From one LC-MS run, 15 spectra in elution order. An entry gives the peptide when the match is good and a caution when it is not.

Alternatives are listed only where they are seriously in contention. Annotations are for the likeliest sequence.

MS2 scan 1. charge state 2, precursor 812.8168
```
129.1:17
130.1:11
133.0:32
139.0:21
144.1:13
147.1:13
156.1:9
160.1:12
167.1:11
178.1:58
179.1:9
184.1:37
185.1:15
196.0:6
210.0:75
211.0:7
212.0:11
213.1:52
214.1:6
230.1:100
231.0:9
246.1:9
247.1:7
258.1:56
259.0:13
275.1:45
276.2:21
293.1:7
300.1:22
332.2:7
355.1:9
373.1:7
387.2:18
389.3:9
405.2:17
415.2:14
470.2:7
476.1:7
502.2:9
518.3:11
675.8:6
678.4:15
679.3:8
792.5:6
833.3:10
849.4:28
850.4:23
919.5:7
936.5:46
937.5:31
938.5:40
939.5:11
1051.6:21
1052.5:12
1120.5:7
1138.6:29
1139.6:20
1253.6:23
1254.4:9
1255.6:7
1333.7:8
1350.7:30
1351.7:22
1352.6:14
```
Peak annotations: 147.1 is y1 +K, 405.2 is y3 +EE, 518.3 is y4 +I, 678.4 is y5 +C[Carbamidomethyl], 792.5 is y6 +N, 849.4 is y7 +G, 936.5 is y8 +S, 1051.6 is y9 +N[Deamidated], 1138.6 is y10 +S, 1253.6 is y11 +D, 1350.7 is y12 +P, 675.8 is y12 2+, 275.1 is b2 +C[Carbamidomethyl]N, 833.3 is b8, 387.2 is y3-H2O, 1120.5 is y10-H2O, 1333.7 is y12-NH3, 258.1 is b2-NH3, 355.1 is b3-NH3, 470.2 is b4-NH3, 133.0 is a1, 679.3 is y5 iso1, 937.5 is y8 iso1, 1052.5 is y9 iso1, 1139.6 is y10 iso1, 1254.4 is y11 iso1, 1351.7 is y12 iso1
Suggested sequence: C[Carbamidomethyl]NPDSN[Deamidated]SGNC[Carbamidomethyl]IEEK
ID confidence: 0.80
Runners-up: C[Carbamidomethyl]NPDSNSGN[Deamidated]C[Carbamidomethyl]IEEK (0.15)

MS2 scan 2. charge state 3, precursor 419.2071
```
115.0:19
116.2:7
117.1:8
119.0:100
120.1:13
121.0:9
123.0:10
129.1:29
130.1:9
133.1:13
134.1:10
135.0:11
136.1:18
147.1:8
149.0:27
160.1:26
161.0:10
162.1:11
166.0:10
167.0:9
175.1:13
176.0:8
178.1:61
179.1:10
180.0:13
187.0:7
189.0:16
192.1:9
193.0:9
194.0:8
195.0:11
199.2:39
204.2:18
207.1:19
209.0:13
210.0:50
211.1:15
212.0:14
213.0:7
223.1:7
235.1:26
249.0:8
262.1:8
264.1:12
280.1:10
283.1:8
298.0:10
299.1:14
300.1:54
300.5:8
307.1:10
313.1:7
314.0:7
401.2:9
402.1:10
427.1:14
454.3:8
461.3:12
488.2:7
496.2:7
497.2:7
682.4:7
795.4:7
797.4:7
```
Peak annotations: 235.1 is y2 +DT, 199.2 is b2 +PT, 300.1 is b3 +T
Suggested sequence: PTTPARGPGWDT
ID confidence: 0.45

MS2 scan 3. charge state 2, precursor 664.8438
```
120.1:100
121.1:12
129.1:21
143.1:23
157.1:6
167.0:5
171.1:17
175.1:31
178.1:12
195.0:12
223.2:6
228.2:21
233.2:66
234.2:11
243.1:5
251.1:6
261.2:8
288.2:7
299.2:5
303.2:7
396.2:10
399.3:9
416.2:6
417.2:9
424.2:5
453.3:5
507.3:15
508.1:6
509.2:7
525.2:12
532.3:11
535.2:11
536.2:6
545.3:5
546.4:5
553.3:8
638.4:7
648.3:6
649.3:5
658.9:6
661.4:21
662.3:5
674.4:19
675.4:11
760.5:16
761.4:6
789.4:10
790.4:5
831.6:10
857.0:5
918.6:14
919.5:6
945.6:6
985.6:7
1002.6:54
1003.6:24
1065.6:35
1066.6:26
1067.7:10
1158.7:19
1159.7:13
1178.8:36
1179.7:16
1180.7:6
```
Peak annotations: 175.1 is y1 +R, 288.2 is y2 +L, 417.2 is y3 +E, 532.3 is y4 +D, 661.4 is y5 +E, 760.5 is y6 +V, 831.6 is y7 +A, 416.2 is y7 2+, 945.6 is y8 +N, 1002.6 is y9 +G, 1158.7 is y11 +GV, 171.1 is b2 +AV, 228.2 is b3 +G, 157.1 is y1-H2O, 399.3 is y3-H2O, 985.6 is y9-NH3, 143.1 is a2, 299.2 is a4, 662.3 is y5 iso1, 761.4 is y6 iso1, 1003.6 is y9 iso1, 1159.7 is y11 iso1
Suggested sequence: AVGVGNAVEDELR
ID confidence: 0.99
PTMs: none | Calculated mass: 1327.6732 Da

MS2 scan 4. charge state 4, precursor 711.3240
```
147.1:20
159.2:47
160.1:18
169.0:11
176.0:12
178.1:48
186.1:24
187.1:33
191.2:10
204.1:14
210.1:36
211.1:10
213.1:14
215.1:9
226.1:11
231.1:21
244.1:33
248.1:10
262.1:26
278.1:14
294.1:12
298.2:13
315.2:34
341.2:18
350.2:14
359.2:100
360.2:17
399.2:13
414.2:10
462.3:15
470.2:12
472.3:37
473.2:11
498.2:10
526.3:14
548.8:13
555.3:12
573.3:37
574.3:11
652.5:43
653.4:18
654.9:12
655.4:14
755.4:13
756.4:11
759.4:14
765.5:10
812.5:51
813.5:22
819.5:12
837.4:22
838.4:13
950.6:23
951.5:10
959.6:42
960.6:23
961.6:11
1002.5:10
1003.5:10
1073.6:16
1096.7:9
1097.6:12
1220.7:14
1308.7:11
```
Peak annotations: 147.1 is y1 +K, 262.1 is y2 +D, 359.2 is y3 +P, 472.3 is y4 +L, 294.1 is y5 2+ +D, 755.4 is y7 +PA, 812.5 is y8 +G, 959.6 is y9 +F, 1096.7 is y10 +H, 548.8 is y10 2+, 1308.7 is y12 +PN[Deamidated], 654.9 is y12 2+, 187.1 is b2 +AD, 315.2 is b3 +Q, 462.3 is b4 +F, 244.1 is y2-H2O, 341.2 is y3-H2O, 169.0 is b2-H2O, 298.2 is b3-NH3, 159.2 is Imm-W, 360.2 is y3 iso1, 473.2 is y4 iso1, 813.5 is y8 iso1, 960.6 is y9 iso1
Suggested sequence: ADQFANEWGQSGKDPN[Deamidated]HFGPADLPDK
ID confidence: 0.80
Runners-up: ADQFAN[Deamidated]EWGQSGKDPNHFGPADLPDK (0.05)

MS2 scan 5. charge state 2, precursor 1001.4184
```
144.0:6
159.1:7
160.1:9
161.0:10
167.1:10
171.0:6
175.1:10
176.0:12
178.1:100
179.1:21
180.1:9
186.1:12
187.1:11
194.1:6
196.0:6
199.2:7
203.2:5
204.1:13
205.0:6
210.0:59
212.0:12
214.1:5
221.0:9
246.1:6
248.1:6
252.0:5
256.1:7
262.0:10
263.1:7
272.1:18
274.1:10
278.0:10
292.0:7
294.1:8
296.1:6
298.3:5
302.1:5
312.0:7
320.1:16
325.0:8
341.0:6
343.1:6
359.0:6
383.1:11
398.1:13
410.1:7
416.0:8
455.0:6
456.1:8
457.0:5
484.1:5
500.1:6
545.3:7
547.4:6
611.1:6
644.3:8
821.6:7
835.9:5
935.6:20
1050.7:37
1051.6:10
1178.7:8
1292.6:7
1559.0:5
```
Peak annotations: 175.1 is y1 +R, 272.1 is y2 +P, 545.3 is y4 +C[Carbamidomethyl]I, 821.6 is y6 +YL, 935.6 is y8 +GG, 1050.7 is y9 +N[Deamidated], 1178.7 is y10 +Q, 1292.6 is y11 +N, 320.1 is b3 +GDM[Oxidation], 611.1 is b5 +MC[Carbamidomethyl], 302.1 is b3-H2O, 292.0 is a3, 1051.6 is y9 iso1
Suggested sequence: GDM[Oxidation]MC[Carbamidomethyl]VNQN[Deamidated]GGYLC[Carbamidomethyl]IPR
ID confidence: 0.98
PTMs: oxidation on M3, carbamidomethylation on C5, deamidation on N9 and carbamidomethylation on C14 | Calculated mass: 2000.8213 Da

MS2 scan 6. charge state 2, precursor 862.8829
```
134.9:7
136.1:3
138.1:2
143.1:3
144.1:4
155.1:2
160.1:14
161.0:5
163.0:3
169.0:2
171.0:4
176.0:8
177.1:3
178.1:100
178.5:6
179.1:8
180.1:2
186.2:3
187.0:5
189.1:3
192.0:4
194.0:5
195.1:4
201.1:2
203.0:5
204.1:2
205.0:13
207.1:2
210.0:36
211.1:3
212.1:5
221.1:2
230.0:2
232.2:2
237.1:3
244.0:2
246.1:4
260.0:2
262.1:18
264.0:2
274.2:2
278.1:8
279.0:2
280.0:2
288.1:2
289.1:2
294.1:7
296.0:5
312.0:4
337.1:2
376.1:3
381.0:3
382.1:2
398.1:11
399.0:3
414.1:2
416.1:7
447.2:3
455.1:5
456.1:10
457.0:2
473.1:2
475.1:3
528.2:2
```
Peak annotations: 262.1 is b2 +TC[Carbamidomethyl], 376.1 is b3 +N, 475.1 is b4 +V
Suggested sequence: TC[Carbamidomethyl]NVC[Carbamidomethyl]NSGGGSLATDLV
ID confidence: 0.50

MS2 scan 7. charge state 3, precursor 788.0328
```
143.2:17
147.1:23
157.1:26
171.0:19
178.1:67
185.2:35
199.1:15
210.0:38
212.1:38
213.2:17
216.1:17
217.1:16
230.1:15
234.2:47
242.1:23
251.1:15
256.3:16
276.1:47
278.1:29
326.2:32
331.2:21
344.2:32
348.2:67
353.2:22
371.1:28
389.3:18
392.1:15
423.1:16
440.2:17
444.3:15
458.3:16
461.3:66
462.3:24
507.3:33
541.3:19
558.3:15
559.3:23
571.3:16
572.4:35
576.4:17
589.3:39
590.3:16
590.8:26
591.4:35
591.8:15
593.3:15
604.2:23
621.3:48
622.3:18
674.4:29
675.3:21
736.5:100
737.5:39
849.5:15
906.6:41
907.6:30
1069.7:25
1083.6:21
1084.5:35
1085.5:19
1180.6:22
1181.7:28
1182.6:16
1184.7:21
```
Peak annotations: 147.1 is y1 +K, 331.2 is y3 +AL, 1180.6 is b11, 736.5 is b13 2+ +MC[Carbamidomethyl], 242.1 is y2-H2O, 444.3 is y4-H2O, 199.1 is b2-H2O, 558.3 is b5-NH3 or y5-NH3
Suggested sequence: SEPNFSVAYANMC[Carbamidomethyl]RC[Carbamidomethyl]LMALK
ID confidence: 0.60

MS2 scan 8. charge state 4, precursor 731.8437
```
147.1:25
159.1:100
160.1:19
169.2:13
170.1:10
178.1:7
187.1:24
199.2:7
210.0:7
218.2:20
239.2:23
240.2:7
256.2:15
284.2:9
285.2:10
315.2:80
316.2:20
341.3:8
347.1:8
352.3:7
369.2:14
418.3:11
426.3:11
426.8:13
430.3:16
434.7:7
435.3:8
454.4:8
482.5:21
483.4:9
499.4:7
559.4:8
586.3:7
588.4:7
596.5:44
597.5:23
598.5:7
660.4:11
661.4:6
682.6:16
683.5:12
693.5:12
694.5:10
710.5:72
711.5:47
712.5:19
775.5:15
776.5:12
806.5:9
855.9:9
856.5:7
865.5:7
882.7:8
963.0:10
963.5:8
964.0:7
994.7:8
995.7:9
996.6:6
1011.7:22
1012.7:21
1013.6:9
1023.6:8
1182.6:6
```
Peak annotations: 147.1 is y1 +K, 218.2 is y2 +A, 315.2 is y3 +P, 430.3 is y4 +D, 559.4 is y5 +E, 660.4 is y6 +T, 775.5 is y7 +D, 1023.6 is y9 +FT, 256.2 is b2 +VR, 369.2 is b3 +L, 482.5 is b4 +L, 596.5 is b5 +N, 710.5 is b6 +N, 1011.7 is b8 +WD, 239.2 is b2-NH3, 352.3 is b3-NH3, 693.5 is b6-NH3, 341.3 is a3, 454.4 is a4, 159.1 is Imm-W, 483.4 is b4 iso1, 597.5 is b5 iso1, 661.4 is y6 iso1
Suggested sequence: VRLLNNWDVC[Carbamidomethyl]ADM[Carbamidomethyl]VGTFTDTEDPAK
ID confidence: 0.50
Runners-up: VRLLNNWDVC[Carbamidomethyl]AD[Carbamidomethyl]MVGTFTDTEDPAK (0.20)

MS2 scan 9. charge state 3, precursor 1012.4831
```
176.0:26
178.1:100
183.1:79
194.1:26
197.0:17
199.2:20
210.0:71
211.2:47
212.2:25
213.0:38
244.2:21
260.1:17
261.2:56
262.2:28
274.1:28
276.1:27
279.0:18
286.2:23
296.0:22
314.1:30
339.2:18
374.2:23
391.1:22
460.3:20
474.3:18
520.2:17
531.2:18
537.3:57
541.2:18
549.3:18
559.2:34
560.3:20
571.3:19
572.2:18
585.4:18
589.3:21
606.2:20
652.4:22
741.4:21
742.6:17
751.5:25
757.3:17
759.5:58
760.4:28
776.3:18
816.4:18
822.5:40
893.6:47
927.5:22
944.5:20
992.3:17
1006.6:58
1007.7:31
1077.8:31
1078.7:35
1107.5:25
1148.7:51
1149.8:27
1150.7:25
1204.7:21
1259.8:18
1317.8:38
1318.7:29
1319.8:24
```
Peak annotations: 261.2 is y2 +NK, 374.2 is y3 +I, 537.3 is y4 +Y, 652.4 is y5 +D, 751.5 is y6 +V, 822.5 is y7 +A, 893.6 is y8 +A, 1006.6 is y9 +L, 1077.8 is y10 +A, 1148.7 is y11 +A, 339.2 is b4, 759.5 is b7 +YKE, 927.5 is b9 +PA, 1317.8 is b12 +C[Carbamidomethyl]DD, 944.5 is b17 2+, 1107.5 is b21 2+, 244.2 is y2-NH3, 741.4 is b7-H2O, 183.1 is a2, 760.4 is b7 iso1, 1007.7 is y9 iso1, 1149.8 is y11 iso1, 1318.7 is b12 iso1
Suggested sequence: PIAGYKEPAC[Carbamidomethyl]DDPDTEQAALAAVDYINK
ID confidence: 0.99
PTMs: carbamidomethylation on C10 | Calculated mass: 3034.4230 Da

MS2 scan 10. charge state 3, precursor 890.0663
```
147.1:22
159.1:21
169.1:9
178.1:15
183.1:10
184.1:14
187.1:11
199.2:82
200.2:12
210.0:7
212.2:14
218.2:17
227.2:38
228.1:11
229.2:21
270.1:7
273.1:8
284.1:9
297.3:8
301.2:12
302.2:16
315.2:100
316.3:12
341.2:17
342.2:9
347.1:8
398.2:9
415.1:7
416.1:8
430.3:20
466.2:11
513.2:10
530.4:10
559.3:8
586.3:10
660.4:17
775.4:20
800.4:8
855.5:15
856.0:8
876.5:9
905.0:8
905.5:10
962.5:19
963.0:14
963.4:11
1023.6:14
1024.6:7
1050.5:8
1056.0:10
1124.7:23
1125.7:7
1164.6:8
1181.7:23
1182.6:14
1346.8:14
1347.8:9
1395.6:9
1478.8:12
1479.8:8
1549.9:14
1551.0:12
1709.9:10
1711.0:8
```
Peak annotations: 147.1 is y1 +K, 466.2 is y3 +YR, 1164.6 is y9, 187.1 is b2 +GE, 284.1 is b3 +P, 1050.5 is y8-NH3, 169.1 is b2-H2O, 856.0 is b15-H2O 2+, 159.1 is a2, 775.4 is a7
Suggested sequence: GEPEMC[Carbamidomethyl]VAALC[Carbamidomethyl]ERPQGC[Carbamidomethyl]QQYRK selected as M+1
ID confidence: 0.45

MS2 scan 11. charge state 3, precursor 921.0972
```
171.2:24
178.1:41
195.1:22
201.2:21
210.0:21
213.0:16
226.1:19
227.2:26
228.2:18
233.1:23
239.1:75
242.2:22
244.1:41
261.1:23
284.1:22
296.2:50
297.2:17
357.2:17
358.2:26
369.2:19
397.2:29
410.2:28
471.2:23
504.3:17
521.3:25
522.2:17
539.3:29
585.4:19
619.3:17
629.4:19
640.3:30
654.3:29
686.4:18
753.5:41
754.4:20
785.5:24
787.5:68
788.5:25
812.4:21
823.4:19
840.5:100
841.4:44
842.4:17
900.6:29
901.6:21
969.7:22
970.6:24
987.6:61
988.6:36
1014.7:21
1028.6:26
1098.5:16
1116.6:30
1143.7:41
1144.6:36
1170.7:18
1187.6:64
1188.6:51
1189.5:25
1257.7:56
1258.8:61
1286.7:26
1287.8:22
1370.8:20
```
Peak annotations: 539.3 is y5, 654.3 is y6 +D, 969.7 is y9 +DSL, 585.4 is y11 2+ +TV, 753.5 is y20 3+, 504.3 is b4, 296.2 is b5 2+ +S, 357.2 is b3-H2O, 358.2 is b3-NH3, 823.4 is b7-H2O, 787.5 is b13-H2O 2+, 521.3 is y5-H2O or y14 3+, 686.4 is b6-H2O or y18 3+
Suggested sequence: QVFESLHM[Oxidation]DPYDLTVDSLDVHAGR selected as M+1
ID confidence: 0.35
Runners-up: LGAAAGSGGAAGFGATAGLSN[Deamidated]FSMGQSGTMR (0.10); LGAAAGSGGAAGFGATAGLSNFSMGQSGTMR selected as M+1 (0.10)

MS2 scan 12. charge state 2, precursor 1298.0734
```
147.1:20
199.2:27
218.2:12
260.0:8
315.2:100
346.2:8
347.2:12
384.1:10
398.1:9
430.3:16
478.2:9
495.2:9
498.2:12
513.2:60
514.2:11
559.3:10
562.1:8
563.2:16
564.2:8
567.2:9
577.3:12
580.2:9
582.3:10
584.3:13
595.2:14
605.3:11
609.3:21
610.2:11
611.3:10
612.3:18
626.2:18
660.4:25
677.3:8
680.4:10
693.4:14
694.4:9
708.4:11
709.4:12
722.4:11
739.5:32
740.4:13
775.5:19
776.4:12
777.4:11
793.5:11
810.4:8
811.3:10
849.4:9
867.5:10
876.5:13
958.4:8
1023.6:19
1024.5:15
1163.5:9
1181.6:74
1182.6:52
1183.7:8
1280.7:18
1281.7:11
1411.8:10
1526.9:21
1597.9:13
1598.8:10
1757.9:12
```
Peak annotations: 147.1 is y1 +K, 218.2 is y2 +A, 315.2 is y3 +P, 430.3 is y4 +D, 559.3 is y5 +E, 660.4 is y6 +T, 775.5 is y7 +D, 876.5 is y8 +T, 1023.6 is y9 +F, 1181.6 is y11 +GT, 1280.7 is y12 +V, 1411.8 is y13 +M, 1526.9 is y14 +D, 1597.9 is y15 +A, 1757.9 is y16 +C[Carbamidomethyl], 739.5 is b6, 722.4 is b6-NH3, 199.2 is a2, 810.4 is a7, 740.4 is b6 iso1, 776.4 is y7 iso1, 1024.5 is y9 iso1, 1182.6 is y11 iso1, 1281.7 is y12 iso1, 1598.8 is y15 iso1
Suggested sequence: LLN[Ammonia-loss]NWDVC[Carbamidomethyl]ADMVGTFTDTEDPAK
ID confidence: 0.35
Runners-up: LLNN[Ammonia-loss]WDVC[Carbamidomethyl]ADMVGTFTDTEDPAK (0.35)

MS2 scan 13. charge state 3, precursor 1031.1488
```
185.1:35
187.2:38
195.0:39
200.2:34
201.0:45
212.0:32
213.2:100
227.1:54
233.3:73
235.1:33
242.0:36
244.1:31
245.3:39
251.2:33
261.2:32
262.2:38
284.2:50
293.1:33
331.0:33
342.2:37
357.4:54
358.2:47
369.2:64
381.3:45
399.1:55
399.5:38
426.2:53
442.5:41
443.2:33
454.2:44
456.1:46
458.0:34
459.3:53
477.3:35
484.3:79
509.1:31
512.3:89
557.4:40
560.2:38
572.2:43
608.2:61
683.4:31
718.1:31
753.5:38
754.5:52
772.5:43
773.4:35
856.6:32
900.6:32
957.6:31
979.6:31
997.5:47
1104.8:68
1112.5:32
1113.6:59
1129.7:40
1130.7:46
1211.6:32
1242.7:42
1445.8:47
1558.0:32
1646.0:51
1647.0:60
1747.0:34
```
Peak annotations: 477.3 is y5, 608.2 is y6 +M, 213.2 is b2 +DP, 342.2 is b3 +E, 399.1 is b4 +G, 512.3 is b5 +L, 772.5 is b7 +FL, 900.6 is b8 +Q, 1129.7 is b10 +DN, 185.1 is a2, 200.2 is y2-H2O or b4 2+, 1242.7 is b11 or b22 2+
Suggested sequence: DPEGLFLQDNIVAEFSVDENGH[Carbamidomethyl]MSATAK
ID confidence: 0.20
Runners-up: DPEGLFLQDNIVAEFSVDE[Carbamidomethyl]NGHMSATAK (0.05)

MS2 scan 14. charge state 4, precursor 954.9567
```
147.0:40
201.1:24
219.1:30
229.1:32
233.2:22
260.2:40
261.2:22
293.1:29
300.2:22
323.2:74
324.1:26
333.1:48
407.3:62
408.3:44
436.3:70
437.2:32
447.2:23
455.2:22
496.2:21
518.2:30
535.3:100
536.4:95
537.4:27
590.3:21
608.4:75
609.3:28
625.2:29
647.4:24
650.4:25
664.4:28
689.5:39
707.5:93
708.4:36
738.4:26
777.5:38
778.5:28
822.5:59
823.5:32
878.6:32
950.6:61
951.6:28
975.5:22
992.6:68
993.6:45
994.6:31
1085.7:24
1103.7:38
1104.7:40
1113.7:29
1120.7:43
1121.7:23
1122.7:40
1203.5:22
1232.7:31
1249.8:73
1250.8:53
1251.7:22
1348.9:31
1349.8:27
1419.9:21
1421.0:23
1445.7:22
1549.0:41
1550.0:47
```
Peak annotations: 147.0 is y1 +K, 260.2 is y2 +L, 407.3 is y3 +F, 536.4 is y4 +E, 664.4 is y5 +Q, 777.5 is y6 +L, 878.6 is y7 +T, 992.6 is y8 +N, 1120.7 is y9 +Q, 1249.8 is y10 +E, 1419.9 is y12 +AV, 1549.0 is y13 +E, 608.4 is b6, 707.5 is b7 +V, 822.5 is b8 +N[Deamidated], 1122.7 is b11 +GDQ, 1445.7 is b13 +YC[Carbamidomethyl], 1085.7 is b19 2+, 647.4 is y5-NH3, 975.5 is y8-NH3, 590.3 is b6-H2O, 950.6 is prec-H2O 4+, 537.4 is y4 iso1, 609.3 is b6 iso1, 708.4 is b7 iso1, 823.5 is b8 iso1, 993.6 is y8 iso1, 1121.7 is y9 iso1, 1250.8 is y10 iso1, 1421.0 is y12 iso1, 1550.0 is y13 iso1
Suggested sequence: ATPPQIVN[Deamidated]GDQYC[Carbamidomethyl]GDYELFVEAVEQNTLQEFLK
ID confidence: 0.70
Runners-up: ATPPQIVNGDQYC[Carbamidomethyl]GDYELFVEAVEQNTLQEFLK selected as M+1 (0.15); ATPPQ[Deamidated]IVNGDQYC[Carbamidomethyl]GDYELFVEAVEQNTLQEFLK (0.05)

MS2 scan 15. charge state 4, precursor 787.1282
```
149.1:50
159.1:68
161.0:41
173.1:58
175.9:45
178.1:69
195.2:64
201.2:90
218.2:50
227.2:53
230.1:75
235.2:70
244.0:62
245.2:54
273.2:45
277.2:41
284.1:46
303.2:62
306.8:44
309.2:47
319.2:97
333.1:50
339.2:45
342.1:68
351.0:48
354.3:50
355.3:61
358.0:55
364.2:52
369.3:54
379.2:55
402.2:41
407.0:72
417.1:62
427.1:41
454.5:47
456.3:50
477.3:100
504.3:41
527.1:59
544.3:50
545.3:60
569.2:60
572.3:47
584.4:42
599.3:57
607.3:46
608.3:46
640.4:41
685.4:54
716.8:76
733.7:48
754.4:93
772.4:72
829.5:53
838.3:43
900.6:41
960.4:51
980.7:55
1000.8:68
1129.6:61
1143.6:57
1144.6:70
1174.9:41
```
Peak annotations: 218.2 is y2 +AK, 319.2 is y3 +T, 477.3 is y5 +SA, 608.3 is y6 +M, 244.0 is b2 +KD, 527.1 is b5 +PEG, 640.4 is b6 +L, 572.3 is b10 2+ or y11 2+, 1143.6 is y11 or b10
Suggested sequence: KDPEGLFLQDNIVAEFSVDEN[Ammonia-loss]GHMSATAK
ID confidence: 0.50
Runners-up: KDPEGLFLQDN[Ammonia-loss]IVAEFSVDENGHMSATAK (0.15)

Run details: The protease used was trypsin. The peptide ions were fragmented by HCD. The fragment scans are low resolution (about ±0.5 m/z).